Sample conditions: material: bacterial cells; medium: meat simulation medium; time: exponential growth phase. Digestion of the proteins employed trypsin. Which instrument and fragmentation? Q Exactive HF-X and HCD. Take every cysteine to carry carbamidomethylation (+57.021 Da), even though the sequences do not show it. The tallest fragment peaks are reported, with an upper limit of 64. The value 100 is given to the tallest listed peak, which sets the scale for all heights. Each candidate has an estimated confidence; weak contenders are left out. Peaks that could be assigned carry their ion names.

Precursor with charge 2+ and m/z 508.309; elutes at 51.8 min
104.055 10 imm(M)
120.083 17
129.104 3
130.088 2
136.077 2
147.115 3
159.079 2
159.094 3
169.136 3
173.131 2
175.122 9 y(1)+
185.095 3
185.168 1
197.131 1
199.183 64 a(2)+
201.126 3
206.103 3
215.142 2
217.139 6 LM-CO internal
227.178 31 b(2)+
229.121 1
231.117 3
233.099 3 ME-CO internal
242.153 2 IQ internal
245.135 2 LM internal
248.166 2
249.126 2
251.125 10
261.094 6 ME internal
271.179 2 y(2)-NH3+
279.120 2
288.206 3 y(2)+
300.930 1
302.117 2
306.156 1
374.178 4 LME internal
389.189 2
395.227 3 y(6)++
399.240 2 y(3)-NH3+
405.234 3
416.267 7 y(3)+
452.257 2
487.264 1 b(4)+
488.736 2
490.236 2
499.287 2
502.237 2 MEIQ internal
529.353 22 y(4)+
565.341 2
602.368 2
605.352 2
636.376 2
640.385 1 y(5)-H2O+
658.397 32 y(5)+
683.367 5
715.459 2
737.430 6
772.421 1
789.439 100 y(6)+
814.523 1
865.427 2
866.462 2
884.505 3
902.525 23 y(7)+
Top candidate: ILMEIQIR
ID confidence: confident
Also possible: none
PTMs: none | Chemical formula: C45H82N12O12S | Monoisotopic mass: 1014.5896 Da | Intensity explained: 74% | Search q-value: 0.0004 | Protein's organism: Carnobacterium maltaromaticum | Order not fixed by the main ion series: none
Likely interfering peptide: MFTALGFTK [z=2] - 147.115 = y(1)+ | 248.166 = y(2)+ | 279.120 = b(2)+ | 452.257 = y(4)+ | 565.341 = y(5)+ | 636.376 = y(6)+ | 737.430 = y(7)+ | 884.505 = y(8)+